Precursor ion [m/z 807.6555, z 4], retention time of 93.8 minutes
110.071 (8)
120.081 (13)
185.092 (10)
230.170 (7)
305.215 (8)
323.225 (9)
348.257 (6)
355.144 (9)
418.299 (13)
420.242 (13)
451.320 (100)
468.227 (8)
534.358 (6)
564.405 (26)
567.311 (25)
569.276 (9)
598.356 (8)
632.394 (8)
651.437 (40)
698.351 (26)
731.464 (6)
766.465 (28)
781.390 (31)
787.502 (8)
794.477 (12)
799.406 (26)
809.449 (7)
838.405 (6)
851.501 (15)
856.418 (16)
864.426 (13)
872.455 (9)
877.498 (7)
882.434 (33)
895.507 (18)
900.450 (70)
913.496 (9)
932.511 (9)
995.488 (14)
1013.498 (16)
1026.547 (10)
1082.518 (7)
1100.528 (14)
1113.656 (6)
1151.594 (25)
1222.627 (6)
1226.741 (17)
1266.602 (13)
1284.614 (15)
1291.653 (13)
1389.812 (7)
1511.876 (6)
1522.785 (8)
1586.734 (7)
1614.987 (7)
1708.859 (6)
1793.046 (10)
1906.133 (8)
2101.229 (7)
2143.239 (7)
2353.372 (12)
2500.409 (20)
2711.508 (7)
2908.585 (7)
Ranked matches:
1) (+304.21)-DFMTTPPC(+57.02)ITTETISTTMEN(+0.98)SLK(+304.21) - 0.99
Chemical formula: C126[13C]14H229N27[15N]4O48S3; Calculated monoisotopic mass: 3226.5945 Da; Mass error: -0.5 ppm; Bond coverage: 11 of 22; Precursor neutral mass: 3226.593 Da
Annotated peaks: 120.08 imm F, 305.22 intact tag, 355.14 int. PPC(+57.02), 420.24 b1, 451.32 y1, 468.23 int. PPC(+57.02)I, 564.41 y2, 567.31 b2, 569.28 int. PPC(+57.02)IT, 651.44 y3, 698.35 b3, 766.47 y4, 781.39 b4-H2O, 799.41 b4, 872.46 a5, 877.50 y5-H2O, 882.43 b5-H2O, 895.51 y5, 900.45 b5, 1026.55 y6

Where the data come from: In terms of species, the sample is from Rattus norvegicus. Sample details: material: hippocampus; time: aged (70 weeks old at start); tmt mix: ethanol gavage and water gavage rats; fraction: 24. Digest: trypsin. The spectra were recorded on Q Exactive HF.